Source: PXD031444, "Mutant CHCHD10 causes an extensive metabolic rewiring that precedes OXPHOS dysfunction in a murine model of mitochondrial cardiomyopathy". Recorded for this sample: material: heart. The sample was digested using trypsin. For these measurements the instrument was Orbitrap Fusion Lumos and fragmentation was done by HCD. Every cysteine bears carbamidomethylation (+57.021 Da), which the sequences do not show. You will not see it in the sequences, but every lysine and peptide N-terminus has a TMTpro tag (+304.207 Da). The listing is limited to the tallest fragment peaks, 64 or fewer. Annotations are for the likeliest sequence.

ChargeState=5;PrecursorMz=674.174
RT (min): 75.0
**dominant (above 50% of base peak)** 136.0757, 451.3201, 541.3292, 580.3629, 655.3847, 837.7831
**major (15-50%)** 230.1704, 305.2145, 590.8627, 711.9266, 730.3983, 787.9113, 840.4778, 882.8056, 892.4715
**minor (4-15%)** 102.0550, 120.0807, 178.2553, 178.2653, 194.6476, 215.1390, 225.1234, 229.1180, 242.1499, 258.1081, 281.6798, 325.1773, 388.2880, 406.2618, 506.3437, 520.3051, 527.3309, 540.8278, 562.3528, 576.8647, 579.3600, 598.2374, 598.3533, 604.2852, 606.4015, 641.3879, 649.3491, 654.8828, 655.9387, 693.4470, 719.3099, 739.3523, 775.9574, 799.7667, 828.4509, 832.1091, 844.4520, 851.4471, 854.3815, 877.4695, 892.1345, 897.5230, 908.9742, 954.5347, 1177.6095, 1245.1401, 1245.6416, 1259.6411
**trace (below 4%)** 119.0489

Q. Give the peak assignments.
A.
  451.3201 y1
  580.3629 y2
  693.4470 y3
  730.3983 y9++
  787.9113 y10++
  844.4520 y11++
  908.9742 y12++
  406.2618 b1
  520.3051 b2
  649.3491 b3
  541.3292 b4++
  590.8627 b5++
  655.3847 b6++
  711.9266 b7++
  775.9574 b8++
  840.4778 b9++
  954.5347 b11++
  799.7667 b15+++
  837.7831 b16+++
  892.1345 b17+++
  562.3528 y2-H2O
  281.6798 y2-H2O++
  229.1180 internal VE
  242.1499 internal LQ
  258.1081 internal QE
  102.0550 Imm-E
  120.0807 Imm-F
  136.0757 Imm-Y
  305.2145 whole tag
  892.4715 b17+++ isotope

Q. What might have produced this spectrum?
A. TNEKVELQELN(+0.98)DRFANYIEK
Est. probability: 98%